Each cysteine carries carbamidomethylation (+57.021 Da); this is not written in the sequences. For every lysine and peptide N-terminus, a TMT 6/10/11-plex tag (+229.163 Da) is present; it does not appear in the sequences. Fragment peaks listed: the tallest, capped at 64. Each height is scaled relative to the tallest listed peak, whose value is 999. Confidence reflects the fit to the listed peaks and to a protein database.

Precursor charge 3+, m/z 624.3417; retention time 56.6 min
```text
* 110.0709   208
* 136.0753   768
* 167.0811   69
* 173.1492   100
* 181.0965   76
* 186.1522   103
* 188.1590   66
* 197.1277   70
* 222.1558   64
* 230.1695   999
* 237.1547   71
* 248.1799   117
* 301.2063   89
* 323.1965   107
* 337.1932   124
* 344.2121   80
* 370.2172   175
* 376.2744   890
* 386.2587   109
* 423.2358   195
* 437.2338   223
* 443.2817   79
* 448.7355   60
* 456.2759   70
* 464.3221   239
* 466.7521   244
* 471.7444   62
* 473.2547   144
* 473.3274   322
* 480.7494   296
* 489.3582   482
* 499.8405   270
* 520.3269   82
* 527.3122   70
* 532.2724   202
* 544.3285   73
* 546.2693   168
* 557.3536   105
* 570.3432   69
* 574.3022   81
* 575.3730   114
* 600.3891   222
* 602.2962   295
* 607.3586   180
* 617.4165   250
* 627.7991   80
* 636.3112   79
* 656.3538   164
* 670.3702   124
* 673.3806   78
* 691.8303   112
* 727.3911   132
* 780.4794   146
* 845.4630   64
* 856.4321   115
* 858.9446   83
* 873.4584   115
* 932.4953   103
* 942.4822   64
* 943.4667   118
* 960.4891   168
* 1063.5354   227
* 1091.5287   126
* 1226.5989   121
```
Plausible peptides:
1. SRAEAESMYQIK [99%]
Formula: C75[13C]8H137N19[15N]2O25S
Error: +0.4 ppm
Intensity explained: 59%
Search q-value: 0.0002
Protein match: Keratin, type II cytoskeletal 8 (KRT8, P05787)
Neutral mass: 1870.003 Da
Labelled peaks: imm. Y = 136.0753 | tag ion = 230.1695 | b2++ = 237.1547 | b4++ = 337.1932 | y1 = 376.2744 | b6++ = 437.2338 | b2-NH3 = 456.2759 | b7-H2O++ = 471.7444 | b7++ = 480.7494 | y2 = 489.3582 | b3-NH3 = 527.3122 | b8++ = 546.2693 | y3-NH3 = 600.3891 | y3 = 617.4165 | b9++ = 627.7991 | b4-NH3 = 656.3538 | b4 = 673.3806 | b10++ = 691.8303 | b5-NH3 = 727.3911 | y4 = 780.4794 | a6 = 845.4630 | b6-NH3 = 856.4321 | b6 = 873.4584 | a7 = 932.4953 | b7-H2O = 942.4822 | b7-NH3 = 943.4667 | b7 = 960.4891 | a8 = 1063.5354 | b8 = 1091.5287

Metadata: This sample is of Homo sapiens origin. enzyme=trypsin. Acquired on Q Exactive.